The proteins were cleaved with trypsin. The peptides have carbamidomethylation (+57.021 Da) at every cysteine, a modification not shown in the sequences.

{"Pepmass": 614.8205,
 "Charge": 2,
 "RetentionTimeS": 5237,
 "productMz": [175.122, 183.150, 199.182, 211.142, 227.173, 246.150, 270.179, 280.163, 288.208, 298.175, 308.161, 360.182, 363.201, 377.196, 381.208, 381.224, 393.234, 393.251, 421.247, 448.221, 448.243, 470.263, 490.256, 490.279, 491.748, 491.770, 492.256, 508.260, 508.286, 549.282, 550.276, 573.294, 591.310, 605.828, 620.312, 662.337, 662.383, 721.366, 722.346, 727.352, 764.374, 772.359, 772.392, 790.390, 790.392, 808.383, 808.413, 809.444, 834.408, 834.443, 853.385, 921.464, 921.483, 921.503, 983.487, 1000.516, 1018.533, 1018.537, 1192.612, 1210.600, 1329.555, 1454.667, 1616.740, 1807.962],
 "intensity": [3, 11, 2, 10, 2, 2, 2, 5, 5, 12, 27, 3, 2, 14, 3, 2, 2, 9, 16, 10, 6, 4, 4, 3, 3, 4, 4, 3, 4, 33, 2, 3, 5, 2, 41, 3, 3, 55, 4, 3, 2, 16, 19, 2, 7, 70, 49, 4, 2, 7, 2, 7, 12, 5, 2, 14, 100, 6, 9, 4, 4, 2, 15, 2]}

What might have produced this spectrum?
1. [Gln->pyro-Glu]-QVPLSTATAMAR: 99%

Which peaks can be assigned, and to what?
y10: 1018.533
y7: 721.366
y6: 620.312
y5: 549.282
b3: 308.161
b4: 421.247
y3: 377.196
y10-18: 1000.516
int. PLS: 298.175
y9: 921.483
int. PL-28: 183.150
int. PL: 211.142
a4: 393.251
b9-18: 834.443
b6-18: 591.310
a3: 280.163
int. PLSTA: 470.263
b10: 983.487
b8-17: 764.374
y8-18: 790.390

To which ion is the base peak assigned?
Assignment for m/z 1018.533: y10, i.e. the last 10 residues (PLSTATAMAR), charge 1+.

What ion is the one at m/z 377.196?
Ion: y3. m/z: 377.196. Corresponds to the last 3 residues (MAR), charge 1+.